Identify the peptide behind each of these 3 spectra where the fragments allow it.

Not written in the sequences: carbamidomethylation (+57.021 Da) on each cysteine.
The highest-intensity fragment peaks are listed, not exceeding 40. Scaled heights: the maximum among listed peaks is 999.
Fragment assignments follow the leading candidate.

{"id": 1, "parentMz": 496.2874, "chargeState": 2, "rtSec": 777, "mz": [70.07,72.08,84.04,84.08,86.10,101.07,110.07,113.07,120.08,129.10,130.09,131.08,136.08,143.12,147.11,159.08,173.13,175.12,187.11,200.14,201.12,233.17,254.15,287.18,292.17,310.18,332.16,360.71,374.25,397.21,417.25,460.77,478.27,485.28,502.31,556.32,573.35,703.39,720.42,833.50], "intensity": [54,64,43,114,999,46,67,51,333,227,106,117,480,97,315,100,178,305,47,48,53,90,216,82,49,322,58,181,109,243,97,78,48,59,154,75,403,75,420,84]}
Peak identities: 86.10 = Imm-L/I | 720.42 = y6 | 573.35 = y5 | 120.08 = Imm-F | 175.12 = y1 | 254.15 = b3-H2O | 360.71 = y6 2+ | 173.13 = internal SL-CO | 502.31 = y4 | 131.08 = a2 | 374.25 = y3 | 159.08 = b2 | 417.25 = y7 2+ | 833.50 = y7 | 287.18 = y5 2+ | 460.77 = y8 2+ | 556.32 = y5-NH3 | 703.39 = y6-NH3 | 485.28 = y4-NH3 | 201.12 = internal SL | 200.14 = internal GK(+14.02) | 101.07 = Imm-Q | 84.04 = Imm-Q-NH3
Likeliest peptide: ASLFAQGK(+14.02)R - 0.90
Monoisotopic mass: 990.5611 Da; Mass error: -0.8 ppm; Bonds covered: 7 of 8; Source protein: Large ribosomal subunit protein eL42A (RPL42A, P0CX27)

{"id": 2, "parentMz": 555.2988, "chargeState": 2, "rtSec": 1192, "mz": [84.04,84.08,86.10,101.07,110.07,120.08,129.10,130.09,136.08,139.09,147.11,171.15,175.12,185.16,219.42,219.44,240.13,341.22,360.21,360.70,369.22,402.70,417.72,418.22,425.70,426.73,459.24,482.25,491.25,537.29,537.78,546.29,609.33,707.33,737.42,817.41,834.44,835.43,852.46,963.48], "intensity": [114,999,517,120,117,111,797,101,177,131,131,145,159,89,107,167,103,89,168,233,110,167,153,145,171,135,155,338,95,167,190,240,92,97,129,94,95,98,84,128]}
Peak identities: none
Likeliest peptide: none found

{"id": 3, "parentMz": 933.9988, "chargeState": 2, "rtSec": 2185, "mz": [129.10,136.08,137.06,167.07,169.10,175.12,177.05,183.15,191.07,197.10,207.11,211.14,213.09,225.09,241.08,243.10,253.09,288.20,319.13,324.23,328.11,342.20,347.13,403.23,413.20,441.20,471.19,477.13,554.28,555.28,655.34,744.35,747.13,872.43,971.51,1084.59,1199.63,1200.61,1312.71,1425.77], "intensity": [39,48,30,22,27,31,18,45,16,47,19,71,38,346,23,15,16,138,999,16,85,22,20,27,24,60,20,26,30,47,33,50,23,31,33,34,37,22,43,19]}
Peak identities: 288.20 = y2 | 328.11 = b3 | 441.20 = b4 | 744.35 = y6 | 555.28 = b5 13C | 1312.71 = y11 | 1199.63 = y10 | 1084.59 = y9 | 971.51 = y8 | 872.43 = y7 | 175.12 = y1 | 554.28 = b5 | 403.23 = y3 | 413.20 = a4 | 342.20 = internal ILD | 1425.77 = y12 | 324.23 = internal PLI
Likeliest peptide: DDPLILDLVKPEDDIR as its M+1 isotope - 0.99
Monoisotopic mass: 1864.9782 Da; Bonds covered: 11 of 15; Source protein: U3 small nucleolar RNA-associated protein 22 (UTP22, P53254)

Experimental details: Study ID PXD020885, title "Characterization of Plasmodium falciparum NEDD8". The biological source of the sample is Saccharomyces cerevisiae. Sample details: strain: BY4741; material: anti-HA immunoprecipitate of cell lysate; genotype: rub1 deletion expressing HA-tagged P. falciparum NEDD8; treatment: anti-HA immunoprecipitation; medium: YPD; extract: in-gel tryptic digest. The proteins underwent trypsin digestion. The fragmentation method was HCD, and the measurements were made on Q Exactive HF.